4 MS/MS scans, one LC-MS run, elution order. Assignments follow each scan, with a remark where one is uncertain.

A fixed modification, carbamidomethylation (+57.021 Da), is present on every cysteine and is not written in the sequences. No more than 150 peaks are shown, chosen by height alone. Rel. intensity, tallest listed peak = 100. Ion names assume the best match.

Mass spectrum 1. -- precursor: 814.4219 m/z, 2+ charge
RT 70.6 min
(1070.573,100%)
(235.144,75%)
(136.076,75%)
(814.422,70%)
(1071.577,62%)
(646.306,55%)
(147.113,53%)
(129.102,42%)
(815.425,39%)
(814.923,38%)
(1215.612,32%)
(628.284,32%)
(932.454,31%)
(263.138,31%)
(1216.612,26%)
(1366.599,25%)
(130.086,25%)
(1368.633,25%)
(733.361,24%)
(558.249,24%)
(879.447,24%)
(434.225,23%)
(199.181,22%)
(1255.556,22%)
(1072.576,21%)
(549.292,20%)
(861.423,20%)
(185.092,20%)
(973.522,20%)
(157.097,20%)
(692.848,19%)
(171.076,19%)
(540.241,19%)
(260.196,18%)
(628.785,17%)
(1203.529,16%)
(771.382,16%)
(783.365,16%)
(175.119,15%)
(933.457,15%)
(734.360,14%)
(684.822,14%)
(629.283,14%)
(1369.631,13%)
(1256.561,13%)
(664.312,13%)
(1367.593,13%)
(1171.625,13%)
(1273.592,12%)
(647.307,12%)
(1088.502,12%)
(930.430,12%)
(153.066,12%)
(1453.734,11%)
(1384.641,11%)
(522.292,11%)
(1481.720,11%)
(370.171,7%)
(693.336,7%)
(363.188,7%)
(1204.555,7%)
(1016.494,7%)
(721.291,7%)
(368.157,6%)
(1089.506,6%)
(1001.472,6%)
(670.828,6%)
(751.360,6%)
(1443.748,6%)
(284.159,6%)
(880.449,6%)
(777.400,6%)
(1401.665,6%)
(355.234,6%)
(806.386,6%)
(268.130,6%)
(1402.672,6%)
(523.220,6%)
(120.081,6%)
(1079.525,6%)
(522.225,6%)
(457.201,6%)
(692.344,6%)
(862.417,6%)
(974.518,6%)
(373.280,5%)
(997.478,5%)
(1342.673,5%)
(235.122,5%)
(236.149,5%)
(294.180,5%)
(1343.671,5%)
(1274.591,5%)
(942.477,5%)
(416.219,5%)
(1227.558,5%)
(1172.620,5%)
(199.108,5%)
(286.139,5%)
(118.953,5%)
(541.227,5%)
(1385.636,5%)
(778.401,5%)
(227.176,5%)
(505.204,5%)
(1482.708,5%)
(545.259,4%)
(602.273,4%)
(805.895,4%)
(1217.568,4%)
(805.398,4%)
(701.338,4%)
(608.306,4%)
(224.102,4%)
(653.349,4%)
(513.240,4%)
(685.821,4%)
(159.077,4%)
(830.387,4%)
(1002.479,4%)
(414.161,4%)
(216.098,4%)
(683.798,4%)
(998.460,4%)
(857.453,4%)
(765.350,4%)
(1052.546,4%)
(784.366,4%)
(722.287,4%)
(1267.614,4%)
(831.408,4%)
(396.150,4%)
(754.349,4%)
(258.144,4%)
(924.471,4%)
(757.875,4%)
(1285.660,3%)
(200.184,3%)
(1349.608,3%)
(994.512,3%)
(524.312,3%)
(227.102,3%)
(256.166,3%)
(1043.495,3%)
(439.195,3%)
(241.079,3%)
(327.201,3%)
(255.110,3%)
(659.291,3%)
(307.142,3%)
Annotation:
* 147.113 = y1
* 260.196 = y2
* 373.280 = y3
* 524.312 = y4
* 653.349 = y5
* 879.447 = y7
* 1016.494 = y8
* 1273.592 = y10
* 1401.665 = y11
* 701.338 = y11++
* 757.875 = y12++
* 227.176 = b2
* 355.234 = b3
* 1255.556 = b10
* 628.284 = b10++
* 1368.633 = b11
* 684.822 = b11++
* 1481.720 = b12
* 129.102 = y1-H2O
* 130.086 = y1-NH3
* 861.423 = y7-H2O
* 1384.641 = y11-NH3
* 199.181 = a2
* 1227.558 = a10
* 1453.734 = a12
* 814.422 = p++
* 200.184 = a2 M+1
* 628.785 = b10++ M+1
* 629.283 = b10++ M+2
* 814.923 = p++ M+1
* 815.425 = p++ M+2
* 880.449 = y7 M+1
* 1256.561 = b10 M+1
* 1274.591 = y10 M+1
* 1369.631 = b11 M+1
* 1385.636 = y11-NH3 M+1
* 1402.672 = y11 M+1
Assignment: LIQEQHPEEELIK, carrying a sodium ion in place of a proton (+21.982 Da) at an undetermined site
Confidence: good

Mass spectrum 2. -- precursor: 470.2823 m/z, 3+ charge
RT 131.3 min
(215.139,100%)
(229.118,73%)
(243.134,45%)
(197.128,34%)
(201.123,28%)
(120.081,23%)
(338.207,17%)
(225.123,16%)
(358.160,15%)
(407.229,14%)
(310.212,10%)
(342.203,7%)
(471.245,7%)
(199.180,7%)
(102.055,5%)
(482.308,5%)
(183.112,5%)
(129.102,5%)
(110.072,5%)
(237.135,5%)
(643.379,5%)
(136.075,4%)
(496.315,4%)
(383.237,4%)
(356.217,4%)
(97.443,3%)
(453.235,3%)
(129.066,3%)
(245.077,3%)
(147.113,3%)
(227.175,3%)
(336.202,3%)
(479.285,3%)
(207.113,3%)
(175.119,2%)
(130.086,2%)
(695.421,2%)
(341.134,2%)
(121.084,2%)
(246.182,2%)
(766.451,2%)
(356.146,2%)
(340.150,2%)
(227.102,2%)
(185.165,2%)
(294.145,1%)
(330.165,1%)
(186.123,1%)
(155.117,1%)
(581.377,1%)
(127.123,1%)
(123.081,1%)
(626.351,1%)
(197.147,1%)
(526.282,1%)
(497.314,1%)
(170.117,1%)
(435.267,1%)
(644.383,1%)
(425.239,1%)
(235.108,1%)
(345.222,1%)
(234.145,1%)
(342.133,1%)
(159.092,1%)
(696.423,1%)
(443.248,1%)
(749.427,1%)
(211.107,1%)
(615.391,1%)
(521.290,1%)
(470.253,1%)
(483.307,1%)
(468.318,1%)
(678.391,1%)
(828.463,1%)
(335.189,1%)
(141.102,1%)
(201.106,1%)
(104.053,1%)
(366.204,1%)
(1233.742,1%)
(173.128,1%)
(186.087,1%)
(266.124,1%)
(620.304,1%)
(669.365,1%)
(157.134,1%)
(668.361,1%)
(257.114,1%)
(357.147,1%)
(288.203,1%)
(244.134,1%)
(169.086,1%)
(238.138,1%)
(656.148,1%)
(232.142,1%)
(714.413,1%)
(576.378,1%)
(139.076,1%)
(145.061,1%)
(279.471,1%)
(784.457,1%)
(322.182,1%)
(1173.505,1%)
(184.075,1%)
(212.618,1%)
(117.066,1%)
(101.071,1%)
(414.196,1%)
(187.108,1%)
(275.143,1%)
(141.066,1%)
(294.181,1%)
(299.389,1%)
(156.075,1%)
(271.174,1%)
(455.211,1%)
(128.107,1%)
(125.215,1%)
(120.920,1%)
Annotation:
* 147.113 = y1
* 246.182 = y2
* 383.237 = y3
* 482.308 = y4
* 581.377 = y5
* 695.421 = y6
* 766.451 = y7
* 155.117 = b1
* 496.315 = b4
* 643.379 = b5
* 714.413 = b6
* 828.463 = b7
* 129.102 = y1-H2O
* 130.086 = y1-NH3
* 678.391 = y6-NH3
* 749.427 = y7-NH3
* 366.204 = b3-NH3
* 183.112 = b3-H2O++
* 479.285 = b4-NH3
* 626.351 = b5-NH3
* 127.123 = a1
* 468.318 = a4
* 110.072 = H immonium
* 120.081 = F immonium
* 121.084 = F immonium M+1
* 483.307 = y4 M+1
* 497.314 = b4 M+1
* 644.383 = b5 M+1
* 696.423 = y6 M+1
Assignment: (+26)-KLDLFANVVHVK
Confidence: speculative

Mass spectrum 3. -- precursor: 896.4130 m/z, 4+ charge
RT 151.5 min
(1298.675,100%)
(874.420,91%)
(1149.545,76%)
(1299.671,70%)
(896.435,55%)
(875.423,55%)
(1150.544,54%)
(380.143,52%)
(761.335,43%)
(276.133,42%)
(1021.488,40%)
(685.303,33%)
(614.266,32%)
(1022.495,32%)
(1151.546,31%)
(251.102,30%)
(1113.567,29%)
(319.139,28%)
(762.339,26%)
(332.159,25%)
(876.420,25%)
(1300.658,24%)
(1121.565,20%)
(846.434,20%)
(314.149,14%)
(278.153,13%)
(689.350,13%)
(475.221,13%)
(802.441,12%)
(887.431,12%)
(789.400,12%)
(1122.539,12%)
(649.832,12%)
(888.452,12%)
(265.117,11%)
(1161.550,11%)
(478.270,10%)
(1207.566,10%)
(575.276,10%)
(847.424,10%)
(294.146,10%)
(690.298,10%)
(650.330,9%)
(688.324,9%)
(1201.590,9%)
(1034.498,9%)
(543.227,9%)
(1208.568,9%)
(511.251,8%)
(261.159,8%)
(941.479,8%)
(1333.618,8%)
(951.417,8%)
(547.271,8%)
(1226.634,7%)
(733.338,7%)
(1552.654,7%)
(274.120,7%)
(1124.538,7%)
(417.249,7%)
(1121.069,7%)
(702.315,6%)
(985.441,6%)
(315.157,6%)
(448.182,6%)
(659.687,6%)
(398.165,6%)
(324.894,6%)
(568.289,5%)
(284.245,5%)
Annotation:
* 278.153 = y2
* 1021.488 = y8
* 511.251 = y8++
* 1149.545 = y9
* 575.276 = b5
* 1022.495 = y8 M+1
* 1150.544 = y9 M+1
* 1151.546 = y9 M+2
Assignment: AFQDISTYFSDEEWGKLTQWQKSAYMYMK picked at isotope +1
Confidence: tentative
Competing matches: AFQ(deam)DISTYFSDEEWGKLTQWQKSAYMYMK (speculative); AFQDISTYFSDEEWGKLTQ(deam)WQKSAYMYMK (speculative)
The 1 Da shift has two readings: isotope or deamidation.

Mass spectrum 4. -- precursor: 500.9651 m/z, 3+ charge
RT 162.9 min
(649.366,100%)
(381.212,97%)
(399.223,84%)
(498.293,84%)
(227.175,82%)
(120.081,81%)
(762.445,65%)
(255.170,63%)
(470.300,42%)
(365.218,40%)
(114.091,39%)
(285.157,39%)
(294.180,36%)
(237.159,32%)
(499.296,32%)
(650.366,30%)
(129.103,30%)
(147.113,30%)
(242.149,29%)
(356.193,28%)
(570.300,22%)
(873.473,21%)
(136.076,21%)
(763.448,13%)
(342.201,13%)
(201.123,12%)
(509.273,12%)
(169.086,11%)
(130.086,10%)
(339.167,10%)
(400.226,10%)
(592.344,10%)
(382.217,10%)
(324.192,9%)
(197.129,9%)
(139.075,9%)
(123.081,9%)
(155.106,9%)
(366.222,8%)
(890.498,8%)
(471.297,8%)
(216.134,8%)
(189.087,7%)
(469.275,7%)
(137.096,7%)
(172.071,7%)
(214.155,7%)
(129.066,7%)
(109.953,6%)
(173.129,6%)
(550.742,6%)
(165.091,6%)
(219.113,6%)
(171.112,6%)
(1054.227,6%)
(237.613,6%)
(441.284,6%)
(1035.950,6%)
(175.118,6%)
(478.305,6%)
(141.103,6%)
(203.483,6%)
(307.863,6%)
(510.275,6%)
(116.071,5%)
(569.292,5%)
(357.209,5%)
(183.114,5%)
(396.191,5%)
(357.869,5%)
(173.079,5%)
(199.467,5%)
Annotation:
* 147.113 = y1
* 294.180 = y2
* 365.218 = y3
* 183.114 = y3++
* 478.305 = y4
* 592.344 = y5
* 649.366 = y6
* 762.445 = y7
* 255.170 = b2
* 342.201 = b3
* 399.223 = b4
* 498.293 = b5
* 129.103 = y1-H2O
* 130.086 = y1-NH3
* 873.473 = y8-NH3
* 237.159 = b2-H2O
* 324.192 = b3-H2O
* 381.212 = b4-H2O
* 114.091 = a1
* 227.175 = a2
* 470.300 = a5
* 171.112 = internal-LG
* 172.071 = internal-GN
* 173.129 = internal-IS-CO
* 201.123 = internal-IS
* 214.155 = internal-LQ-CO
* 219.113 = internal-AF
* 242.149 = internal-LQ
* 285.157 = internal-LGN
* 356.193 = internal-GNIA
* 120.081 = F immonium
* 366.222 = y3 M+1
* 382.217 = b4-H2O M+1
* 400.226 = b4 M+1
* 499.296 = b5 M+1
* 650.366 = y6 M+1
* 763.448 = y7 M+1
Assignment: (ac)-VISGVLQLGNIAFK
Confidence: good
Mods: acetylation on the N-terminus
Calculated mass: 1499.8712 Da
Error: +1.5 ppm
Residues whose order the peaks leave open: V1-I2, L6-Q7

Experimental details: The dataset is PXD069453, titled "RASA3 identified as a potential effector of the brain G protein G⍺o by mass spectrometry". Organism: Mus musculus. Whole brain lysate pretreated with GDP or GTPγS; anti-Gαo or control IgG crosslinked-bead IP; short SDS-PAGE gel plug, in-gel trypsin digestion; nanoACQUITY UPLC C18, Q Exactive Plus DDA HCD. Experimental condition: material: whole brain lysate immunoprecipitate; treatment: anti-Gαo IP, GDP; dose: 100 µM nucleotide; extract: gel plug in-gel tryptic digest. Cleavage enzyme: trypsin. Instrument: Q Exactive Plus, HCD.